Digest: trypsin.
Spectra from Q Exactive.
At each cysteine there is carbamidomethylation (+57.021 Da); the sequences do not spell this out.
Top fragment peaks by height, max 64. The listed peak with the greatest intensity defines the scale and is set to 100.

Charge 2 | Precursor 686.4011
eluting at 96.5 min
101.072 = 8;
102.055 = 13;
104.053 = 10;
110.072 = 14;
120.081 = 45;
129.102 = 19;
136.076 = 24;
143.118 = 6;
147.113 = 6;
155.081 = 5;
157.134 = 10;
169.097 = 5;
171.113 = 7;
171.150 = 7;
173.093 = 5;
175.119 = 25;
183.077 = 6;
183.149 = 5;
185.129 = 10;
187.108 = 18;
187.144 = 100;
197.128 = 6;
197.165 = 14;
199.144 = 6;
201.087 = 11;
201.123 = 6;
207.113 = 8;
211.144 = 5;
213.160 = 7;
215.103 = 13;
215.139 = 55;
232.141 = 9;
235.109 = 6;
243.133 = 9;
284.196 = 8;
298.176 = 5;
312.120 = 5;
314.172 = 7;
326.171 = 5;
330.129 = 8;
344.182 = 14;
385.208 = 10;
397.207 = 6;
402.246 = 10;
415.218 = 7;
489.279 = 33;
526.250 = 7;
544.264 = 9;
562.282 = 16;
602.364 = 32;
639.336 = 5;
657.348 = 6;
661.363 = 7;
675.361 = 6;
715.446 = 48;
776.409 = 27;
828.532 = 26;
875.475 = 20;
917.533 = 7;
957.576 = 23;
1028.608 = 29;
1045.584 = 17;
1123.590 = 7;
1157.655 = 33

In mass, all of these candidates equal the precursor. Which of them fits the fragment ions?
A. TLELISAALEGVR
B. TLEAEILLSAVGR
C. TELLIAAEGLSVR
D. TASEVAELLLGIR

Best fit: B
b and y ions that find a matching peak: 5 for A, 15 for B, 3 for C and 2 for D.

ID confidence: highly likely, 90%
Ion assignments: 102.06 immonium E; 143.12 AV-28 internal; 171.11 AV internal; 173.09 EA-28 internal; 175.12 y1; 183.08 EA-18 internal; 187.14 a2; 197.13 b2-18; 201.09 EA internal; 201.12 LS internal; 215.14 b2; 232.14 y2; 243.13 LE internal; 312.12 EAE-18 internal; 314.17 LEA internal; 326.17 b3-18; 330.13 EAE internal; 344.18 b3; 397.21 b4-18; 402.25 y4; 415.22 b4; 489.28 y5; 526.25 b5-18; 544.26 b5; 602.36 y6; 639.34 b6-18; 657.35 b6; 715.45 y7; 828.53 y8; 957.58 y9; 1028.61 y10; 1157.66 y11